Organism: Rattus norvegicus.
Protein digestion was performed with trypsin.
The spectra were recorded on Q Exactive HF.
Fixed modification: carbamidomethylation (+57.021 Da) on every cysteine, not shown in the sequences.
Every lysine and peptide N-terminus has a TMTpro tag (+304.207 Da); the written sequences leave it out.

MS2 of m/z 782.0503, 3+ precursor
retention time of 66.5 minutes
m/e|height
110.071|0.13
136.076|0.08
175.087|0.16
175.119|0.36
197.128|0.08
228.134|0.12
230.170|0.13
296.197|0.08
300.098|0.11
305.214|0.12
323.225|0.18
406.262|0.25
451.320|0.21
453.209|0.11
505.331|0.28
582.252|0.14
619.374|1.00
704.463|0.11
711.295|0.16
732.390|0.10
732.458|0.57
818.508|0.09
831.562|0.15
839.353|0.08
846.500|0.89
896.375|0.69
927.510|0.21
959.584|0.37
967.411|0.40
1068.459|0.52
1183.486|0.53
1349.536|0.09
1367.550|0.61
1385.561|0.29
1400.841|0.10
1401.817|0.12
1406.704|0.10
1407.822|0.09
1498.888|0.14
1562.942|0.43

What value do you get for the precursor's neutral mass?
Applying (m/z − 1.00728) × 3 yields 2343.129 Da.

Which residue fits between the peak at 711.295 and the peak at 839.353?
Measured gap 128.058 versus residue mass 128.059: a match to glutamine (Q).

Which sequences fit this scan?
TVNLNLW(ox)DTAGQEEYDR - 90%

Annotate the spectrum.
* 619.374 = b3
* 846.500 = b5
* 896.375 = y7
* 1367.550 = y11-H2O
* 732.458 = b4
* 1183.486 = y10
* 1068.459 = y9
* 967.411 = y8
* 959.584 = b6
* 175.119 = y1
* 1385.561 = y11
* 505.331 = b2
* 406.262 = b1
* 711.295 = y5
* 582.252 = y4
* 228.134 = internal NL
* 305.214 = cleaved tag
* 704.463 = a4
* 453.209 = y3
* 818.508 = a5
* 839.353 = y6
* 136.076 = Imm-Y

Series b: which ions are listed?
b1, b2, b3, b4, b5 and b6.

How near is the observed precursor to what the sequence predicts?
The mass error is -0.5 ppm, as the calculated m/z is 782.0507.

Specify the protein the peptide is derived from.
Rho-related GTP-binding protein RhoG (Rhog, Q32PX6), residues 50 to 66.

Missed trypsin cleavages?
No.